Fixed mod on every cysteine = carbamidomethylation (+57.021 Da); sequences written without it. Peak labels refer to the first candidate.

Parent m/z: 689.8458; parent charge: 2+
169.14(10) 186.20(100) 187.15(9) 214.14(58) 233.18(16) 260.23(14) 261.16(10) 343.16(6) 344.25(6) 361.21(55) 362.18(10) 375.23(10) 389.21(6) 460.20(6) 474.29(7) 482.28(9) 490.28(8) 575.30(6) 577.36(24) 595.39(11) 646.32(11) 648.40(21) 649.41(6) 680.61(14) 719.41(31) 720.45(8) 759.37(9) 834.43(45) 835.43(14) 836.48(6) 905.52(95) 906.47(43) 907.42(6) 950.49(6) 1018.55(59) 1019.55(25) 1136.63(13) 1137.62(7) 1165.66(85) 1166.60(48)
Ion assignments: y2 260.23 | y3 375.23 | y4 490.28 | y5 577.36 | y6 648.40 | y7 719.41 | y8 834.43 | y9 905.52 | y10 1018.55 | y11 1165.66 | b2 214.14 | b3 361.21 | b4 474.29 | b3-H2O 343.16 | b3-NH3 344.25 | a2 186.20 | b3 iso1 362.18 | y6 iso1 649.41 | y7 iso1 720.45 | y8 iso1 835.43 | y9 iso1 906.47 | y10 iso1 1019.55 | y11 iso1 1166.60
Candidate: NVFLADAASDDIK - high, 99%
Molecular formula: C60H95N15O22; Monoisotopic mass: 1377.6776 Da; Precursor mass error: -0.4 ppm; Intensity explained: 83%; Bonds covered: 10 of 12; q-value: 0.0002; Observed mass: 1377.677 Da

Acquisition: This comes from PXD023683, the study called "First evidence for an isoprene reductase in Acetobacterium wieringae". Recorded for this sample: organism: enrichment culture (Acetobacterium wieringae and Comamonas sp.); material: cells; medium: H2/bicarbonate minimal medium; treatment: isoprene; time: 10 days. Proteins were digested with trypsin. Recorded with HCD fragmentation (instrument: Orbitrap Fusion Lumos). Fragment m/z values are accurate only to about 0.5.